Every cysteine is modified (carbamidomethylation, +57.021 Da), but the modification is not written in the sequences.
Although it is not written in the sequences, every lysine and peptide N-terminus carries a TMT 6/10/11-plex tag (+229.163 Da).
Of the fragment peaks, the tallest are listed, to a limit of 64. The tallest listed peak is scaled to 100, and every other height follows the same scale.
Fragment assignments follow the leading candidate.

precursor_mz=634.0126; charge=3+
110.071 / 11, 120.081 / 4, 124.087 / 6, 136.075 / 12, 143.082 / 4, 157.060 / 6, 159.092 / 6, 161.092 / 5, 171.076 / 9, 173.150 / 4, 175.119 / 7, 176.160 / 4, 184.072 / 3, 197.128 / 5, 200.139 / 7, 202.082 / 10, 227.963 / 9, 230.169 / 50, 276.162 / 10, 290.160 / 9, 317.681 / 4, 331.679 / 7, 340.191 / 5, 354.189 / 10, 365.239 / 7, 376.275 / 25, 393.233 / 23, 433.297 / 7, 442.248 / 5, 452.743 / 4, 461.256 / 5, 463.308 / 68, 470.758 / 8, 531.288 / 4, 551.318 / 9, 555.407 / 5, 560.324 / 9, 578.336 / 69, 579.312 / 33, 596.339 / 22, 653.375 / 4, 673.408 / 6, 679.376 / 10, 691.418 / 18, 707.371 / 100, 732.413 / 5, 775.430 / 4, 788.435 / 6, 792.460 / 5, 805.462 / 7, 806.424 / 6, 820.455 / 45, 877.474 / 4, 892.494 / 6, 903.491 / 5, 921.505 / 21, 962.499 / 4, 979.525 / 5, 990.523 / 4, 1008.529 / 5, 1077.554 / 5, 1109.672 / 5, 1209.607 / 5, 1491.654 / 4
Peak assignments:
| m/z | ion |
|---|---|
| 136.08 | imm Y |
| 159.09 | imm W |
| 184.07 | SN-H2O internal |
| 202.08 | SN internal |
| 230.17 | intact tag |
| 365.24 | a1 |
| 376.28 | y1 |
| 393.23 | b1 |
| 463.31 | y2 |
| 551.32 | a2 |
| 560.32 | y3-H2O |
| 578.34 | y3 |
| 579.31 | b2 |
| 673.41 | y4-H2O |
| 679.38 | a3 |
| 691.42 | y4 |
| 707.37 | b3 |
| 788.44 | y5-NH3 |
| 792.46 | a4 |
| 805.46 | y5 |
| 820.46 | b4 |
| 892.49 | y6 |
| 903.49 | b5-H2O |
| 921.51 | b5 |
| 962.50 | y7-NH3 |
| 979.53 | y7 |
| 990.52 | b6-H2O |
| 1008.53 | b6 |
| 1077.55 | b7-H2O |
| 1209.61 | b8 |
Peptide call: YWQLTSSNLDSK - very high, 99%
Modifications: only the fixed ones
Molecular formula: C80[13C]8H136N18[15N]2O26
Calculated mass: 1899.0144 Da
Backbone bonds with an ion: 11 of 11
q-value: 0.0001
Observed mass: 1899.016 Da

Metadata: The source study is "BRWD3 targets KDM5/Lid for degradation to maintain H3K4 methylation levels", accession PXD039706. Taxon: Drosophila melanogaster. The sample was digested using trypsin. Run on Orbitrap Fusion, fragmented with HCD.